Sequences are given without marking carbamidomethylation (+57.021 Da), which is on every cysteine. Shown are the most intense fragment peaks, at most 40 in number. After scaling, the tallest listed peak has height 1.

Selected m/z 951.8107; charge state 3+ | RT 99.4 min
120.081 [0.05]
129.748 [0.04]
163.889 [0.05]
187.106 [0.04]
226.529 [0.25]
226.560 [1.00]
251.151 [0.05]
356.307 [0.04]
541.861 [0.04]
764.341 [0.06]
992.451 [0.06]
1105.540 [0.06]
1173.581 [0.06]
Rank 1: APFDSLAGVSDLVEFTVLDIESSGQTR 0.60
Fragment ions:
120.081 [0.05] (imm. F)
129.748 [0.04] (unassigned)
163.889 [0.05] (unassigned)
187.106 [0.04] (unassigned)
226.529 [0.25] (unassigned)
226.560 [1.00] (unassigned)
251.151 [0.05] (unassigned)
356.307 [0.04] (unassigned)
541.861 [0.04] (unassigned)
764.341 [0.06] (y7+)
992.451 [0.06] (y9+)
1105.540 [0.06] (y10+)
1173.581 [0.06] (b12+)

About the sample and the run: This one is from Fomitopsis pinicola. Digestion: trypsin. Acquisition instrument: Orbitrap Exploris 480.